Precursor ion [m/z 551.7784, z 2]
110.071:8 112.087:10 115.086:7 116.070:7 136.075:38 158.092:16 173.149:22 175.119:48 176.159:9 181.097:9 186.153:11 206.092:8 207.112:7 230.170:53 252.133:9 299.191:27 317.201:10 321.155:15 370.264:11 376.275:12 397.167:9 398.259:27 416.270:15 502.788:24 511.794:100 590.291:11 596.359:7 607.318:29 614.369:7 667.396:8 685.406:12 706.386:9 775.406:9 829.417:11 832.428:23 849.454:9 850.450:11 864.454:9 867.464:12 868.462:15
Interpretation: [+229.1629]-S[+79.9663]VPTAYR
Estimated probability: 0.98
Not ruled out: none close
Modifications: a TMT 6/10/11-plex tag on the N-terminus and phosphorylation on S1
Formula: C43[13C]4H77N11[15N]O16P
Precursor error: -0.0 ppm
Explained intensity: 44%
Bond coverage: 3 of 6
Protein: Splicing factor, suppressor of white-apricot homolog (SFSWAP, Q12872)
Organism: Homo sapiens
Annotation: 112.087 R-NH3 immonium | 136.075 Y immonium | 158.092 y1-NH3 | 175.119 y1 | 230.170 whole tag | 321.155 y2-NH3 | 397.167 b1 | 398.259 b2-H3PO4 | 502.788 parent-H3PO4²⁺ | 590.291 y5-NH3 | 596.359 b4-H3PO4 | 607.318 y5 | 667.396 b5-H3PO4 | 706.386 y6

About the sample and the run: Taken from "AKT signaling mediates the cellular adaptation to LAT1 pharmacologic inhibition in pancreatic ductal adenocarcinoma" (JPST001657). Source species: Homo sapiens. Enzyme used for proteolysis: trypsin. Acquisition was done on Q Exactive.